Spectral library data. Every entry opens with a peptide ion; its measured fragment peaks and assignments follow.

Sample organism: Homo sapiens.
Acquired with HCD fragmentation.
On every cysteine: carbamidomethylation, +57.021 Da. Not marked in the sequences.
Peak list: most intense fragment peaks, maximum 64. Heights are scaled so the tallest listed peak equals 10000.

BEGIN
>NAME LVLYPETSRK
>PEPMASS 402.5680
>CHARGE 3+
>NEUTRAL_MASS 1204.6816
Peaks
102.056 / 757 <imm(E)>
103.054 / 177
104.054 / 173
110.072 / 362
119.050 / 202
120.081 / 1974
127.087 / 166
129.103 / 1992 <y1-H2O>
130.087 / 684 <y1-NH3>
136.076 / 8618 <imm(Y)>
147.113 / 1216 <y1>
157.097 / 1310
173.129 / 192
175.120 / 875
185.165 / 8564 <a2>
199.108 / 1310 <PE-CO internal>
201.124 / 197
211.144 / 202
213.160 / 3613 <b2>
215.139 / 414
227.103 / 1084 <PE internal>
232.141 / 166
233.129 / 197
240.137 / 224
249.160 / 4558 <LY-CO internal>
272.124 / 190
273.675 / 324
277.154 / 529 <LY internal>
278.154 / 693
295.151 / 928
303.214 / 185 <y2>
326.244 / 332 <b3>
331.199 / 414
341.188 / 543
349.193 / 591
350.193 / 836 <y6-H2O 2+>
350.691 / 381
359.199 / 10000 <y6 2+>
363.199 / 742
371.192 / 175
379.208 / 191
390.244 / 414 <y3>
433.260 / 180
436.231 / 3083
440.730 / 1704 <y7 2+>
462.275 / 515
467.225 / 423
480.763 / 499
484.205 / 459
491.295 / 2896 <y4>
492.304 / 586
546.340 / 335
551.258 / 3101
571.289 / 431
573.307 / 176
589.295 / 2012
602.327 / 475 <y5-H2O>
620.336 / 2661 <y5>
650.324 / 948
699.378 / 335 <y6-H2O>
700.363 / 500 <y6-NH3>
707.347 / 3777
717.390 / 9507 <y6>
880.457 / 1005 <y7>
END
Match confidence: 0.99